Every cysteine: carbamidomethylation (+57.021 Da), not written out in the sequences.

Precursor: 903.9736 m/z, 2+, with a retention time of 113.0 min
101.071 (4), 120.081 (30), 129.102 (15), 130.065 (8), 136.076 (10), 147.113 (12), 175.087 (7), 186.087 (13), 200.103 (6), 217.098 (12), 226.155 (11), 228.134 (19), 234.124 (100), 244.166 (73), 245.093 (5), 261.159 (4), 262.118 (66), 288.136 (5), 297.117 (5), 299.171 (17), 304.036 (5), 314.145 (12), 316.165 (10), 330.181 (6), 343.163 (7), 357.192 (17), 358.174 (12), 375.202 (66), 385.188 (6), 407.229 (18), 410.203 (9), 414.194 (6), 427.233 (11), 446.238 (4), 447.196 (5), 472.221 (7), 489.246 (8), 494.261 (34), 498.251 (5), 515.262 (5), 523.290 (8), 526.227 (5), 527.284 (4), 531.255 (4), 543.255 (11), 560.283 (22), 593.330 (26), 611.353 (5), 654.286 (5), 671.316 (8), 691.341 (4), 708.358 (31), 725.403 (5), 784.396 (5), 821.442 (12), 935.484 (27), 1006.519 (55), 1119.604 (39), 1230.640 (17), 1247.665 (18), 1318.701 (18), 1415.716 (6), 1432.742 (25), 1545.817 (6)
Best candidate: NFLNAQLANIDVSYPK
Est. probability: 99%
Mods: none
Mass error: +0.8 ppm
Protein match: Triosephosphate isomerase (tpiA, A0AAI8QI33)
Protein's organism: Helicobacter cinaedi
Residues the ladder does not order: N1-F2
Peak labels: y1 at 147.113; y2 at 244.166; y3 at 407.229; y4 at 494.261; y5 at 593.330; y6 at 708.358; y7 at 821.442; y8 at 935.484; y9 at 1006.519; y10 at 1119.604; y11 at 1247.665; y12 at 1318.701; y13 at 1432.742; y14 at 1545.817; b2 at 262.118; b3 at 375.202; b4 at 489.246; b5 at 560.283; y1-H2O at 129.102; y2-H2O at 226.155; y11-NH3 at 1230.640; y13-NH3 at 1415.716; b2-NH3 at 245.093; b3-H2O at 357.192; b3-NH3 at 358.174; b4-NH3 at 472.221; b5-NH3 at 543.255; b6-NH3 at 671.316; b7-NH3 at 784.396; a2 at 234.124; int(NA) at 186.087; int(AQ) at 200.103; int(LN) at 228.134; int(FL) at 261.159; int(LNA) at 299.171; int(NAQ) at 314.145; int(NID) at 343.163; int(LNAQ) at 427.233; int(FLNA) at 446.238; imm(Q) at 101.071; imm(F) at 120.081; imm(Y) at 136.076

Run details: Sample organism: Helicobacter cinaedi CCUG 18818 = ATCC BAA-847. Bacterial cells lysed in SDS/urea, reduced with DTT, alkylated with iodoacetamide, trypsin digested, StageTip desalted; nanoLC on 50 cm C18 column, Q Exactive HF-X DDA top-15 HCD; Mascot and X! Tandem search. Recorded for this sample: strain: ATCC BAA-847. The protein sample was treated with trypsin for digestion.